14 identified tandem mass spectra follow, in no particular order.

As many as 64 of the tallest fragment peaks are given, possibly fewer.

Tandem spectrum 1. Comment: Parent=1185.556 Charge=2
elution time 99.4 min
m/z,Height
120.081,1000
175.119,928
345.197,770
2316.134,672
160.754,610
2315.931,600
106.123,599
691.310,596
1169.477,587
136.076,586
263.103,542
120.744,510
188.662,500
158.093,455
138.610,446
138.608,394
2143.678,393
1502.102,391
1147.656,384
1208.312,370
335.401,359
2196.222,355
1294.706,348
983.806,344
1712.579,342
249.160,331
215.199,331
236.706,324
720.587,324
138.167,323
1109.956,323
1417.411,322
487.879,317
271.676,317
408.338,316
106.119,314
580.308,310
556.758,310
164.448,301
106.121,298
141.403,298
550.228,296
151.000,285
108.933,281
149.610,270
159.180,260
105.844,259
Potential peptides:
#1 [TMT6plex]-DGSSDTDFDFLVFDEYLR: 90%
Modified residues: a TMT 6/10/11-plex tag on the N-terminus
Chemical formula: C104[13C]4H153N22[15N]O37
Explained intensity: 26%
Backbone bonds with an ion: 5 of 17
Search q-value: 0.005
Identified fragments: imm(F) (120.08), imm(Y) (136.08), y1-NH3 (158.09), y1 (175.12), b1 (345.20), y4 (580.31), b5 (691.31), b9 (1169.48)

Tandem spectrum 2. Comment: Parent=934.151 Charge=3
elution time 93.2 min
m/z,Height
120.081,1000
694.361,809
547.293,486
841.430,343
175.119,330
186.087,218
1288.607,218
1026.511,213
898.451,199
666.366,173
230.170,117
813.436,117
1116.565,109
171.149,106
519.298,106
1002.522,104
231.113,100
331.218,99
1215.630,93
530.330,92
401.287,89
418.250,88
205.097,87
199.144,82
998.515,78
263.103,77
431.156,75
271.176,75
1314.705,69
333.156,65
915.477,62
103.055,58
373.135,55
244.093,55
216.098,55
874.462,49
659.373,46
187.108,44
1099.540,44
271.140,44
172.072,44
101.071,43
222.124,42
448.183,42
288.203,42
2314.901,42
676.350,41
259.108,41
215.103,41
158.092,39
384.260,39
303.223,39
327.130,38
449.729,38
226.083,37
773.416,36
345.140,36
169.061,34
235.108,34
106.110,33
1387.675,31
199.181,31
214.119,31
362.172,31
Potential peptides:
#1 [TMT6plex]-TSEFFGQFDVVVVNGATNEELLR: 99%
Modified residues: a TMT 6/10/11-plex tag on the N-terminus
Chemical formula: C123[13C]4H195N30[15N]O40
Explained intensity: 92%
Backbone bonds with an ion: 20 of 22
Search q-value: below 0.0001
Identified fragments: imm(Q) (101.07), imm(F) (120.08), y1-NH3 (158.09), internal VV-CO (171.15), internal NG (172.07), y1 (175.12), internal GQ (186.09), internal DV-CO (187.11), internal VV (199.14), internal FG (205.10), internal VN (214.12), internal DV (215.10), internal TN (216.10), internal NE-H2O (226.08), whole tag (230.17), internal FD-CO (235.11), internal NE (244.09), internal FD (263.10), internal VNG (271.14), y2-NH3 (271.18), y2 (288.20), a1 (303.22), internal TNE-H2O (327.13), b1 (331.22), internal FGQ (333.16), internal TNE (345.14), internal FDV (362.17), internal NEE (373.14), y3-NH3 (384.26), y3 (401.29), b2 (418.25), internal GQFD (448.18), a3 (519.30), y4 (530.33), b3 (547.29), y5 (659.37), a4 (666.37), b4-H2O (676.35), b4 (694.36), y6 (773.42), a5 (813.44), b5 (841.43), y7 (874.46), b6 (898.45), a7 (998.52), y9 (1002.52), b7 (1026.51), y10-NH3 (1099.54), y10 (1116.57), y11 (1215.63), b9 (1288.61), y12 (1314.71), b10 (1387.68)

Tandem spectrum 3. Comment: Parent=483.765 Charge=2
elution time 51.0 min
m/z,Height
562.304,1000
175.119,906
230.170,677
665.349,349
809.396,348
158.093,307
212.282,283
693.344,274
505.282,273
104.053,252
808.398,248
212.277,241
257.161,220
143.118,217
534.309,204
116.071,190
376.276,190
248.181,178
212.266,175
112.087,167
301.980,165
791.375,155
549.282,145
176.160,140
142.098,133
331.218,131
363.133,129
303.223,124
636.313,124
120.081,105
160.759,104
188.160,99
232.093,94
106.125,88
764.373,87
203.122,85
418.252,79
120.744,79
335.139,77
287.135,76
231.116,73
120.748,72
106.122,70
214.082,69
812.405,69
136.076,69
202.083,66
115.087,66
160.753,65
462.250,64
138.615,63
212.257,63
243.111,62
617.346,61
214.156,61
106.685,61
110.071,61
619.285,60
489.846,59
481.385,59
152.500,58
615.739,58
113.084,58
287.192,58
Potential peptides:
#1 [TMT6plex]-TSSGMVR: 99%
Modified residues: a TMT 6/10/11-plex tag on the N-terminus
Chemical formula: C36[13C]4H72N11[15N]O13S
Explained intensity: 54%
Backbone bonds with an ion: 6 of 6
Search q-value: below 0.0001
Identified fragments: imm(M) (104.05), imm(R-NH3) (112.09), y1-NH3 (158.09), y1 (175.12), internal SSG-H2O (214.08), whole tag (230.17), internal SSG (232.09), y2-NH3 (257.16), a1 (303.22), b1 (331.22), internal SSGM (363.13), b2 (418.25), y4 (462.25), b3 (505.28), a4 (534.31), y5 (549.28), b4 (562.30), y6-NH3 (619.29), y6 (636.31), a5 (665.35), b5 (693.34)

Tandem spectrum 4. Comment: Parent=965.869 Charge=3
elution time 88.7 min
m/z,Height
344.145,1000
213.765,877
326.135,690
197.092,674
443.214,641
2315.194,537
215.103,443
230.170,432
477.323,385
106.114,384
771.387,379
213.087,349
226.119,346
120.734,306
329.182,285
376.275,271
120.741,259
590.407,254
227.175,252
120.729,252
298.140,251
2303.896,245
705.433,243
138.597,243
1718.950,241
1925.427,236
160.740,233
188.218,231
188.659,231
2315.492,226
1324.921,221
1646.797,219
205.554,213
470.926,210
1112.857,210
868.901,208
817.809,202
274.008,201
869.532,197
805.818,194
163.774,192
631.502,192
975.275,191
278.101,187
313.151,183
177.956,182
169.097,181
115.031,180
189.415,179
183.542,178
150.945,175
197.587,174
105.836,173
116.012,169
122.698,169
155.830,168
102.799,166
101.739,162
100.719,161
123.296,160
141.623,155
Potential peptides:
#1 [Acetyl]-ATEVSQLLLAVVQGIPAGATNDDLTK[TMT6plex]: 90%
Modified residues: acetylation on the N-terminus and a TMT 6/10/11-plex tag on K26
Chemical formula: C124[13C]4H216N31[15N]O43
Explained intensity: 35%
Backbone bonds with an ion: 8 of 25
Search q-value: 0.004
Identified fragments: b2-H2O (197.09), b2 (215.10), internal PAG (226.12), whole tag (230.17), b3-H2O (326.14), internal SQL (329.18), b3 (344.15), y1 (376.28), b4 (443.21), y2 (477.32), y3 (590.41), y4 (705.43), b7 (771.39)

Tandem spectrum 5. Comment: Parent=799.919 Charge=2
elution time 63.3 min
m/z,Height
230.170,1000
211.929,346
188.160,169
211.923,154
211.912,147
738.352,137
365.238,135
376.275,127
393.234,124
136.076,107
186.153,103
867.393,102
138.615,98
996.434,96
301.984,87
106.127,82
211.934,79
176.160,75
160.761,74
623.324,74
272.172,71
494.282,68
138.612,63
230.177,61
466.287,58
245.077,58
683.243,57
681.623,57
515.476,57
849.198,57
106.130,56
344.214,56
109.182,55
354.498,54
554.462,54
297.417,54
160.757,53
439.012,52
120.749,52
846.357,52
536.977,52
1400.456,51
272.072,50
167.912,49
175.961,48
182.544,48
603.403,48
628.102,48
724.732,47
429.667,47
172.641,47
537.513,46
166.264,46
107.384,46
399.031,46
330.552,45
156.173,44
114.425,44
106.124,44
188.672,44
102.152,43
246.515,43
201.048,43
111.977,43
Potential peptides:
#1 [TMT6plex]-YTEDEELNK[TMT6plex]: 99%
Modified residues: a TMT 6/10/11-plex tag on the N-terminus and a TMT 6/10/11-plex tag on K9
Chemical formula: C64[13C]8H113N13[15N]2O25
Explained intensity: 37%
Backbone bonds with an ion: 7 of 8
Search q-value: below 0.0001
Identified fragments: imm(Y) (136.08), whole tag (230.17), a1 (365.24), y1 (376.28), b1 (393.23), a2 (466.29), b2 (494.28), y3 (603.40), b3 (623.32), b4 (738.35), b5 (867.39), b6 (996.43)

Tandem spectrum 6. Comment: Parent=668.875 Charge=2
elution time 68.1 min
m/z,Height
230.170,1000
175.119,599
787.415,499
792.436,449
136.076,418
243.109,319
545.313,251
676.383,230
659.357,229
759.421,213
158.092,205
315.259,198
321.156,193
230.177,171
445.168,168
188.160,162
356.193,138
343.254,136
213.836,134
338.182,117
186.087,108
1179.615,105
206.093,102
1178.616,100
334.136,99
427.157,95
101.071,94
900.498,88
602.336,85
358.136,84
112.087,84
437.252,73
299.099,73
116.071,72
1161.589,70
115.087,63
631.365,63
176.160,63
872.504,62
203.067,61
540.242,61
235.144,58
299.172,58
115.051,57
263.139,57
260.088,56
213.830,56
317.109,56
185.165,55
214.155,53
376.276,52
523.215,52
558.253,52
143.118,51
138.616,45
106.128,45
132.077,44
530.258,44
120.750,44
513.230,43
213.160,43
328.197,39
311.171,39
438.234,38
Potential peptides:
#1 [TMT6plex]-ISDGGQLVYR: 99%
Modified residues: a TMT 6/10/11-plex tag on the N-terminus
Chemical formula: C56[13C]4H98N15[15N]O18
Explained intensity: 72%
Backbone bonds with an ion: 8 of 9
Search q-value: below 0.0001
Identified fragments: imm(Q) (101.07), imm(R-NH3) (112.09), internal GG (115.05), imm(Y) (136.08), y1-NH3 (158.09), y1 (175.12), internal LV-CO (185.17), internal GQ (186.09), internal SD (203.07), internal LV (213.16), whole tag (230.17), internal VY-CO (235.14), internal GGQ (243.11), internal SDG (260.09), internal VY (263.14), internal GQL (299.17), a1 (315.26), internal SDGG (317.11), y2-NH3 (321.16), y2 (338.18), b1 (343.25), internal GGQL (356.19), internal DGGQ (358.14), y3 (437.25), b3 (545.31), b4 (602.34), a5 (631.37), b5 (659.36), a6 (759.42), b6 (787.42), y7 (792.44), a7 (872.50), b7 (900.50)

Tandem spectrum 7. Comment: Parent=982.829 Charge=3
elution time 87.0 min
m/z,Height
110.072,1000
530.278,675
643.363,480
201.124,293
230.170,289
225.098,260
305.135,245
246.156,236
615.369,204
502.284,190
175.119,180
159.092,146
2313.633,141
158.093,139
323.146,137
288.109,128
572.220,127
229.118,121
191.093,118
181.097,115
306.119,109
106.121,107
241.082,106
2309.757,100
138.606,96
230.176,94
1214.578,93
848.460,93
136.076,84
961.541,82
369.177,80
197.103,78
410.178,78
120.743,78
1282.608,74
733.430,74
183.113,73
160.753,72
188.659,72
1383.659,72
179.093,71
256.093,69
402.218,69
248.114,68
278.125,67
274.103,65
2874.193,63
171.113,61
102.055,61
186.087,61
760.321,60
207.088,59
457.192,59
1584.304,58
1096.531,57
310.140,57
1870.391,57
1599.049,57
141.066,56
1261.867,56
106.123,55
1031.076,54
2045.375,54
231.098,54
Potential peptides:
#1 [TMT6plex]-DGQLPTEEDIDLSDIDLDK[TMT6plex]DEL: 90%
Modified residues: a TMT 6/10/11-plex tag on the N-terminus and a TMT 6/10/11-plex tag on K19
Chemical formula: C120[13C]8H206N26[15N]2O50
Explained intensity: 30%
Backbone bonds with an ion: 7 of 21
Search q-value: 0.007
Identified fragments: imm(E) (102.06), whole tag (230.17), b2 (402.22), internal PTEE (457.19), a3 (502.28), b3 (530.28), internal PTEED (572.22), a4 (615.37), b4 (643.36), y4 (733.43), y5 (848.46), y6 (961.54), b9 (1214.58)

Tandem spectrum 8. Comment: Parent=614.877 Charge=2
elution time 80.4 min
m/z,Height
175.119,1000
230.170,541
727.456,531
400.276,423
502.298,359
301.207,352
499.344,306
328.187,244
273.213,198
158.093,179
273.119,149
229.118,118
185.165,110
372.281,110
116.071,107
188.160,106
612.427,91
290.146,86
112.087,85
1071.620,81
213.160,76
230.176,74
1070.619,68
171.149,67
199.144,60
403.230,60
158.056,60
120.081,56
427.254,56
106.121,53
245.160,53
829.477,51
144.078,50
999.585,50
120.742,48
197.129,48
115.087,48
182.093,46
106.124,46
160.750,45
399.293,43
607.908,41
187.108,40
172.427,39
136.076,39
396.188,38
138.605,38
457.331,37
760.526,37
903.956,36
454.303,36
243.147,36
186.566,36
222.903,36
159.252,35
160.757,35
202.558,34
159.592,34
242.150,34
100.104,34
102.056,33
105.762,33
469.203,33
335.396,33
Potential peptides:
#1 [TMT6plex]-AVVLDVIDR: 99%
Modified residues: a TMT 6/10/11-plex tag on the N-terminus
Chemical formula: C52[13C]4H98N13[15N]O16
Explained intensity: 73%
Backbone bonds with an ion: 8 of 8
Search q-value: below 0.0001
Identified fragments: imm(R-NH3) (112.09), y1-NH3 (158.09), internal VV-CO (171.15), y1 (175.12), internal VL-CO (185.17), internal VV (199.14), internal VL (213.16), internal LD (229.12), whole tag (230.17), y2-NH3 (273.12), a1 (273.21), y2 (290.15), b1 (301.21), internal VLD (328.19), a2 (372.28), b2 (400.28), y3 (403.23), internal VVLD (427.25), b3 (499.34), y4 (502.30), b4 (612.43), b5 (727.46), y7 (829.48)

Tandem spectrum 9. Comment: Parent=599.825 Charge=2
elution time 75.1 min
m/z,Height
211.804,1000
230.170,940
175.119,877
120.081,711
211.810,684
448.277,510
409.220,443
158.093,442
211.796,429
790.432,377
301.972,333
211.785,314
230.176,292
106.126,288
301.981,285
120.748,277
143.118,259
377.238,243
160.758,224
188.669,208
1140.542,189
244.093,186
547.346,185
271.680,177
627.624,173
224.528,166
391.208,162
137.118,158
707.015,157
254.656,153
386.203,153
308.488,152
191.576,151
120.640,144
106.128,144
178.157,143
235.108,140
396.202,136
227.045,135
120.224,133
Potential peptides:
#1 [TMT6plex]-FAVQDFSR: 95%
Modified residues: a TMT 6/10/11-plex tag on the N-terminus
Chemical formula: C52[13C]4H84N13[15N]O15
Explained intensity: 40%
Backbone bonds with an ion: 5 of 7
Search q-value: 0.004
Identified fragments: imm(F) (120.08), y1-NH3 (158.09), y1 (175.12), whole tag (230.17), b1 (377.24), y3-H2O (391.21), y3 (409.22), b2 (448.28), b3 (547.35), b5 (790.43)

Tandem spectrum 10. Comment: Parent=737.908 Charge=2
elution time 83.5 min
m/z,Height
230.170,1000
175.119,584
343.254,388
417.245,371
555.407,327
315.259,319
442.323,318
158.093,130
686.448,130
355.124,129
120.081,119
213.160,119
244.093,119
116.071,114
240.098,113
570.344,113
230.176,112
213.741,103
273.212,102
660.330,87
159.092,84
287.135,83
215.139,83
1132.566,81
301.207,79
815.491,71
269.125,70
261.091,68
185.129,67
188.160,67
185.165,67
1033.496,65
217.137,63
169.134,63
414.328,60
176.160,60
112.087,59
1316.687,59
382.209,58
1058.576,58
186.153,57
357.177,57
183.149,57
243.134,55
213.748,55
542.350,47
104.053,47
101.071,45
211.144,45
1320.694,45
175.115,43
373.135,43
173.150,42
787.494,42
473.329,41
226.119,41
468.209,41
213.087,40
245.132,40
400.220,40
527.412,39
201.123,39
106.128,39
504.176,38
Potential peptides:
#1 [TMT6plex]-LVLMEQDLER: 99%
Modified residues: a TMT 6/10/11-plex tag on the N-terminus
Chemical formula: C61[13C]4H112N15[15N]O20S
Explained intensity: 72%
Backbone bonds with an ion: 7 of 9
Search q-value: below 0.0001
Identified fragments: imm(Q) (101.07), imm(M) (104.05), imm(R-NH3) (112.09), y1-NH3 (158.09), y1 (175.12), internal VL-CO (185.17), internal VL (213.16), internal LE-CO (215.14), internal LM-CO (217.14), whole tag (230.17), internal LE (243.13), internal QD (244.09), internal LM (245.13), internal ME (261.09), y2-NH3 (287.14), a1 (315.26), b1 (343.25), internal EQD-H2O (355.12), internal QDL (357.18), internal EQD (373.14), y3-NH3 (400.22), a2 (414.33), y3 (417.25), b2 (442.32), internal MEQD (504.18), a3 (527.41), b3 (555.41), y5 (660.33), b4 (686.45), a5 (787.49), b5 (815.49), y8 (1033.50), b7 (1058.58), y9 (1132.57)

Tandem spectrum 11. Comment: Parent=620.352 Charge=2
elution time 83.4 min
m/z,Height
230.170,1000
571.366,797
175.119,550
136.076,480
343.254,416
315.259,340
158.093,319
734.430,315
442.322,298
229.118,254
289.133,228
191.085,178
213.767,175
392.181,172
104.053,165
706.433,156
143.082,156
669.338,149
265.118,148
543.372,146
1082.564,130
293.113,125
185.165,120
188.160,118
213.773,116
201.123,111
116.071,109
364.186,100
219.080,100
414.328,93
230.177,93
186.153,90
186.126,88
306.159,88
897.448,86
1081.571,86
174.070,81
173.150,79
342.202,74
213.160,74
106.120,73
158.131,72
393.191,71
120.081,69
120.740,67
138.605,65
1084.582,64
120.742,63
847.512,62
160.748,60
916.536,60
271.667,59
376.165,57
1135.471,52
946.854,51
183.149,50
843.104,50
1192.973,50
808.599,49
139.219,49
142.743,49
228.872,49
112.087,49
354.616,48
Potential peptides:
#1 [TMT6plex]-LVEYLSMR: 99%
Modified residues: a TMT 6/10/11-plex tag on the N-terminus
Chemical formula: C53[13C]4H95N12[15N]O15S
Explained intensity: 73%
Backbone bonds with an ion: 7 of 7
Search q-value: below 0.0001
Identified fragments: imm(M) (104.05), imm(R-NH3) (112.09), imm(Y) (136.08), y1-NH3 (158.09), y1 (175.12), internal SM-CO (191.09), internal LS (201.12), internal SM (219.08), internal VE (229.12), whole tag (230.17), internal EY-CO (265.12), y2-NH3 (289.13), internal EY (293.11), y2 (306.16), a1 (315.26), b1 (343.25), internal YLS (364.19), y3-NH3 (376.17), internal VEY (392.18), y3 (393.19), a2 (414.33), b2 (442.32), a3 (543.37), b3 (571.37), y5 (669.34), a4 (706.43), b4 (734.43), b5 (847.51), y7 (897.45), b6-H2O (916.54)

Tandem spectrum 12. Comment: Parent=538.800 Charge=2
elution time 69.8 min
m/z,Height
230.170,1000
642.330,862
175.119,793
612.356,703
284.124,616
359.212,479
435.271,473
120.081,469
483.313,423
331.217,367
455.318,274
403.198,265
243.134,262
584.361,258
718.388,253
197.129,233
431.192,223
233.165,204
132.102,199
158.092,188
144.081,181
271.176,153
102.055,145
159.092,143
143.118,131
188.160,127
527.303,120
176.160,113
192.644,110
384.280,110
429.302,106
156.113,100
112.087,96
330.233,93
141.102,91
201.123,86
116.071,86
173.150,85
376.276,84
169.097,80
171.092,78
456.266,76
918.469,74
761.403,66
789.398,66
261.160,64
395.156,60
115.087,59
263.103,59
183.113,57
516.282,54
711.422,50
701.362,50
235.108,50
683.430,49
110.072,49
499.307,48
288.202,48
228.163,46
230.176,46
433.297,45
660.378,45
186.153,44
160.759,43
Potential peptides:
#1 [TMT6plex]-EPADFIR: 98%
Modified residues: a TMT 6/10/11-plex tag on the N-terminus
Chemical formula: C46[13C]4H78N11[15N]O14
Explained intensity: 54%
Backbone bonds with an ion: 6 of 6
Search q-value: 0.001
Identified fragments: imm(E) (102.06), imm(R-NH3) (112.09), imm(F) (120.08), y1-NH3 (158.09), y1 (175.12), whole tag (230.17), y2-NH3 (271.18), internal PAD (284.12), y2 (288.20), a1 (331.22), b1 (359.21), internal PADF (431.19), y3 (435.27), b2 (456.27), a3 (499.31), b3 (527.30), b4 (642.33), y6-NH3 (701.36), y6 (718.39), a5 (761.40), b5 (789.40)

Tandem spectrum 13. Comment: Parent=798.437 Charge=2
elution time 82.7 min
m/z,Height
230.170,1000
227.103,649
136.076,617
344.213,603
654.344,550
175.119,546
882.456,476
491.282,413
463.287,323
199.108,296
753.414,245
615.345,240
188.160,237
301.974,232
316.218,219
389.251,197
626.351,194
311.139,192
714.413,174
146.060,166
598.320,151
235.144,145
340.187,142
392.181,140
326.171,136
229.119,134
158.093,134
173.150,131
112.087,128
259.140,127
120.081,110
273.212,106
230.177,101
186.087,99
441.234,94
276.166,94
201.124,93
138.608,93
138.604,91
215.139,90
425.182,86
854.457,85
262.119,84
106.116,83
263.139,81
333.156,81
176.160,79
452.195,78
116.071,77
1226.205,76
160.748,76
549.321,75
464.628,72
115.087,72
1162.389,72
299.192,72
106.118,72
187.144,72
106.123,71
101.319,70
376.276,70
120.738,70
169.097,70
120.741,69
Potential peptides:
#1 [TMT6plex]-NFYVEVPELTR: 99%
Modified residues: a TMT 6/10/11-plex tag on the N-terminus
Chemical formula: C71[13C]4H115N16[15N]O21
Explained intensity: 76%
Backbone bonds with an ion: 9 of 10
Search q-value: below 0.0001
Identified fragments: imm(R-NH3) (112.09), imm(F) (120.08), imm(Y) (136.08), y1-NH3 (158.09), y1 (175.12), internal LT-CO (187.14), internal PE-CO (199.11), internal VE-CO (201.12), internal LT (215.14), internal PE (227.10), internal VE (229.12), whole tag (230.17), internal YV-CO (235.14), y2-NH3 (259.14), internal YV (263.14), y2 (276.17), internal FY (311.14), a1 (316.22), internal EVP (326.17), internal PEL (340.19), b1 (344.21), y3 (389.25), internal YVE (392.18), internal PELT (441.23), a2 (463.29), b2 (491.28), y5-NH3 (598.32), y5 (615.35), a3 (626.35), b3 (654.34), y6 (714.41), b4 (753.41), a5 (854.46), b5 (882.46)

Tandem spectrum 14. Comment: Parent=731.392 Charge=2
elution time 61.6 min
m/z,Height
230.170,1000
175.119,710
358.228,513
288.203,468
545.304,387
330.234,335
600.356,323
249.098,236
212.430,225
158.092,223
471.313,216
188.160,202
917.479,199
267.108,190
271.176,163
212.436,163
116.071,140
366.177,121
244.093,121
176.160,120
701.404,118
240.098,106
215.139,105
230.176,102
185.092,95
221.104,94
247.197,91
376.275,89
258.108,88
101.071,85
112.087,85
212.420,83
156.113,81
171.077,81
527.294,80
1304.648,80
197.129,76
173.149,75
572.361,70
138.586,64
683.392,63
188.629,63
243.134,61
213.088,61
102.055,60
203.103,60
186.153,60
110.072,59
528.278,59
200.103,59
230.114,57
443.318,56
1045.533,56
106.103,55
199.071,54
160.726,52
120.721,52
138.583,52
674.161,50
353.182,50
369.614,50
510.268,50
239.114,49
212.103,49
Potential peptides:
#1 [TMT6plex]-QLETTDQELR: 99%
Modified residues: a TMT 6/10/11-plex tag on the N-terminus
Chemical formula: C58[13C]4H105N16[15N]O23
Explained intensity: 65%
Backbone bonds with an ion: 8 of 9
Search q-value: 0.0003
Identified fragments: imm(Q) (101.07), imm(E) (102.06), imm(R-NH3) (112.09), y1-NH3 (158.09), y1 (175.12), internal TT-H2O (185.09), internal TT (203.10), internal LE-CO (215.14), internal QE-CO (230.11), whole tag (230.17), internal QE-H2O (240.10), internal LE (243.13), internal DQ (244.09), internal QE (258.11), y2-NH3 (271.18), y2 (288.20), a1 (330.23), b1 (358.23), a2 (443.32), b2 (471.31), y4-H2O (527.29), y4-NH3 (528.28), y4 (545.30), a3 (572.36), b3 (600.36), b4-H2O (683.39), b4 (701.40), b6 (917.48), b7 (1045.53)

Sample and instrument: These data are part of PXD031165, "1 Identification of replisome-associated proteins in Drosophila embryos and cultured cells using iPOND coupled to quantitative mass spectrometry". Biological source: Drosophila melanogaster. iPOND (isolation of proteins on nascent DNA) coupled to TMT quantitative proteomics was used to identify replication fork-associated proteins in post-MZT Drosophila embryos and cultured S2 cells. EdU pulse-labelled samples were compared with thymidine chase controls across biological replicates multiplexed in one TMT experiment per system. Experimental condition: material: whole embryos; time: 3-5 h after egg laying (post-MZT); extract: iPOND streptavidin pull-down of EdU-labelled nascent chromatin; multiplexed conditions: EdU pulse and thymidine chase replicates. Proteolysis: trypsin. The data were collected using HCD fragmentation.